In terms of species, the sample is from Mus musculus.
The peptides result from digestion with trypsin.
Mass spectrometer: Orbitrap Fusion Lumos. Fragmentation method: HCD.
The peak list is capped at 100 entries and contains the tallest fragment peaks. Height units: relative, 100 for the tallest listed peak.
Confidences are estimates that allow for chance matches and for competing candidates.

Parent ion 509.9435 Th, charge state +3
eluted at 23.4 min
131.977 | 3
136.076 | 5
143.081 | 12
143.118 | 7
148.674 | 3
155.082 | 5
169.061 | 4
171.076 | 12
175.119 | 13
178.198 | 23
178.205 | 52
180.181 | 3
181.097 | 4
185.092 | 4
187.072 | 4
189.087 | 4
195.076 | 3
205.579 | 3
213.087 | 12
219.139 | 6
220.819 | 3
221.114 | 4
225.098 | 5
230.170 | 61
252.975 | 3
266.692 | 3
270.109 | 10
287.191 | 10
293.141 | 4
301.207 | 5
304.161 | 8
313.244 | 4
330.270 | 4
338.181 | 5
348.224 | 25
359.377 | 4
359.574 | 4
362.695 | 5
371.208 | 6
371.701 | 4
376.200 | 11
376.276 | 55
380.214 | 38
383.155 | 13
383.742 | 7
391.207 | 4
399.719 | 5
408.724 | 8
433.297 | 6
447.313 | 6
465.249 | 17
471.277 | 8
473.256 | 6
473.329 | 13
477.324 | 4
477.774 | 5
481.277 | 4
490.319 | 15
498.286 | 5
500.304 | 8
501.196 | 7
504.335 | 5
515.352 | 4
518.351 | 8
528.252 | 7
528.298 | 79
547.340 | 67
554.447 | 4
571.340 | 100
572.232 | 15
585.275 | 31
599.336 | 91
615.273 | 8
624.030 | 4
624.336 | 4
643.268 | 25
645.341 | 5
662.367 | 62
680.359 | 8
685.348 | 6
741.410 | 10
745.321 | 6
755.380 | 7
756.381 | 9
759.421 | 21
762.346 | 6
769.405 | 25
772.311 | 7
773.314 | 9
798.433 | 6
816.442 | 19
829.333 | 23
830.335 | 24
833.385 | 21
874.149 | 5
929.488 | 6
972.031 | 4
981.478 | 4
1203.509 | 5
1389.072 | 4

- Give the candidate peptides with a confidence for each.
  (tmt)-GPSGAP(ox)GPDGNK(tmt) [90%]

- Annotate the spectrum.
  143.08 = internal-P(ox)G-CO, 155.08 = internal-GP, 171.08 = internal-P(ox)G, 185.09 = internal-PS, 213.09 = internal-PD, 230.17 = tag ion, 270.11 = internal-GPD, 287.19 = b1+, 371.21 = y5-H2O++, 371.70 = y5-NH3++, 376.28 = y1+, 380.21 = y5++, 383.16 = internal-P(ox)GPD, 399.72 = y6-H2O++, 408.72 = y6++, 465.25 = y7++, 471.28 = b3+, 490.32 = y2+, 500.30 = a4+, 528.30 = b4+, 547.34 = y3+, 571.34 = a5+, 599.34 = b5+, 645.34 = y4-NH3+, 662.37 = y4+, 741.41 = y5-H2O+, 759.42 = y5+, 769.41 = b7+, 798.43 = y6-H2O+, 816.44 = y6+, 929.49 = y7+, 981.48 = b9+

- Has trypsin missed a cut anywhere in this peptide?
  Count: 0.

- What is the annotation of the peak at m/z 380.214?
  The peak at m/z 380.214 is assigned to y5++, which represents the last 5 residues (PDGNK), charge 2+.